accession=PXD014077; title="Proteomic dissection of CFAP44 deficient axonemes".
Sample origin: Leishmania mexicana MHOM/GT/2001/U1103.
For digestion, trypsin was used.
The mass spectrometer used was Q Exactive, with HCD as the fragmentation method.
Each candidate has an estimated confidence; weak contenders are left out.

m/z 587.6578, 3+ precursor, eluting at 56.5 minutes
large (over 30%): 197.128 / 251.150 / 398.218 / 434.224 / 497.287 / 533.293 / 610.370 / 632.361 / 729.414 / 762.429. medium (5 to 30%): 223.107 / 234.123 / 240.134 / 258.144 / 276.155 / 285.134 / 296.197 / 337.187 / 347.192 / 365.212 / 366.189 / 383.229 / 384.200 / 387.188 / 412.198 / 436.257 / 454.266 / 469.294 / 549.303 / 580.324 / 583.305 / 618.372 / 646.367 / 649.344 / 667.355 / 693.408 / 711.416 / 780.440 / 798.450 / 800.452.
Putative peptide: IHFVLTSYAPVVSAEK
Estimated confidence: 99%
Formula: C83H129N19O23; Mass error: +0.4 ppm; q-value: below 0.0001; Neutral mass: 1759.952 Da; Residues the ladder does not order: I1-H2, E15-K16
Peaks accounted for: 197.13 is internal PV; 251.15 is b(2); 258.14 is y(2)-18; 276.16 is y(2); 285.13 is internal HF; 296.20 is internal PVV; 347.19 is y(3); 365.21 is y(7)^2+; 383.23 is internal PVVS; 384.20 is internal HFV; 387.19 is internal VSAE; 398.22 is b(3); 434.22 is y(4); 454.27 is internal PVVSA; 469.29 is a(4); 497.29 is b(4); 533.29 is y(5); 583.31 is internal PVVSAE; 610.37 is b(5); 632.36 is y(6); 693.41 is b(6)-18; 711.42 is b(6); 729.41 is y(7); 780.44 is b(7)-18; 798.45 is b(7); 800.45 is y(8)